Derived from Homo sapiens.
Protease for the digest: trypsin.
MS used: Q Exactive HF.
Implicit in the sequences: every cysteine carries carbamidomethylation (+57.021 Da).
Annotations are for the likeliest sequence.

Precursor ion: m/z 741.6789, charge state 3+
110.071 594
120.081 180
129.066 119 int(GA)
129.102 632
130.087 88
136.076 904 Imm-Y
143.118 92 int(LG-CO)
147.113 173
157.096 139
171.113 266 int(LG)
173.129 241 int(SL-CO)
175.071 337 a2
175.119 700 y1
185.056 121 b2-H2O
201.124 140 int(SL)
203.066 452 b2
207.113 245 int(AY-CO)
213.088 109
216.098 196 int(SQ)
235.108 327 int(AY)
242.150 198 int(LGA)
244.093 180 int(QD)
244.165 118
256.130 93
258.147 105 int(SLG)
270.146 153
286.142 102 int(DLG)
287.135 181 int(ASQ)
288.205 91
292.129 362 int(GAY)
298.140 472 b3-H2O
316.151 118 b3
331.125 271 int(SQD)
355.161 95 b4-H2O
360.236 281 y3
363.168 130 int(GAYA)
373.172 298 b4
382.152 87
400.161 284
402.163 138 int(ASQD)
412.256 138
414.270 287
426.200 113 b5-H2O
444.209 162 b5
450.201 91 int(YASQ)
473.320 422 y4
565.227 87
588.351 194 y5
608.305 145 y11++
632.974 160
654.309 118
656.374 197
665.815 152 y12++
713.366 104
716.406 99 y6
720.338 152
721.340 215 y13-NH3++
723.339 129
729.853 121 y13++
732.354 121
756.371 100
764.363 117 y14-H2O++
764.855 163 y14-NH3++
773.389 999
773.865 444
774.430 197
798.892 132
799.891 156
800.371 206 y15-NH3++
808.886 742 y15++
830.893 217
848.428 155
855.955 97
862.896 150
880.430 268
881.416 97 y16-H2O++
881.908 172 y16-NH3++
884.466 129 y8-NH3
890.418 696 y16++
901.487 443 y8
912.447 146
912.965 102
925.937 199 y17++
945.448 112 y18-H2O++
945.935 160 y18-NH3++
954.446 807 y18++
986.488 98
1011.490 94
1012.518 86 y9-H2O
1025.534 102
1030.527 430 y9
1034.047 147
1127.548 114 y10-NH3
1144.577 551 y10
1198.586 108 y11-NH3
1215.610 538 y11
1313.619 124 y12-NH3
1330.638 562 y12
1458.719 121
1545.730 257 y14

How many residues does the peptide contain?
Number of residues: 21.

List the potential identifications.
DSLGAYASQDANEQGQDLGKR
Certainty: 0.99
Also possible: none found